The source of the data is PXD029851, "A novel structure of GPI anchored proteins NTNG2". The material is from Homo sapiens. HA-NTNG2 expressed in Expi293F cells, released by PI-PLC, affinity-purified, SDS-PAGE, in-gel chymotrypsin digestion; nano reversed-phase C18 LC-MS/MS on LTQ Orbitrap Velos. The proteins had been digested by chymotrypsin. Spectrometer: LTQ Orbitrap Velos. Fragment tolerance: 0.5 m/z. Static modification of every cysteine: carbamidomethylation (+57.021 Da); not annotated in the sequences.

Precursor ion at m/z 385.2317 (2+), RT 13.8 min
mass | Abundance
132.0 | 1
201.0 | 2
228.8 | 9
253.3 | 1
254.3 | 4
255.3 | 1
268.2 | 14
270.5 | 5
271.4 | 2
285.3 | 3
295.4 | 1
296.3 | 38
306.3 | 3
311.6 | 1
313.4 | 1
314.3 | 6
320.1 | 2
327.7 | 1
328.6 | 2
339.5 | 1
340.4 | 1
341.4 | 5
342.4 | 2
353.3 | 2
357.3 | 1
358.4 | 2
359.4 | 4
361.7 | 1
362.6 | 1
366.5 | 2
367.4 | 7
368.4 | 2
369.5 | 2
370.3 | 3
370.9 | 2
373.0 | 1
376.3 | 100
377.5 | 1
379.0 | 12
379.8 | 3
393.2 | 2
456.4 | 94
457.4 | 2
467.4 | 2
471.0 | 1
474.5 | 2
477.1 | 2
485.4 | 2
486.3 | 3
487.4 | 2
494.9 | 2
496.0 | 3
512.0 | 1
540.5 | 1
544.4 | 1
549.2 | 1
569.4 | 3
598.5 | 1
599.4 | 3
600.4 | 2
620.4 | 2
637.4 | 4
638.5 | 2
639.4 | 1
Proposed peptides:
#1 EAIPRAL - fairly confident
Elemental formula: C34H60N10O10
Precursor error: -0.7 ppm
Explained intensity: 69%
Backbone bonds with an ion: 3 of 6
Peaks accounted for: 376.3 = precursor-H2O^2 | 456.4 = y4 | 296.3 = b3-H2O | 228.8 = y4^2 | 314.3 = b3 | 341.4 = y3-H2O | 359.4 = y3 | 285.3 = y5^2 | 569.4 = y5 | 201.0 = b2 | 457.4 = y4 13C | 620.4 = b6-H2O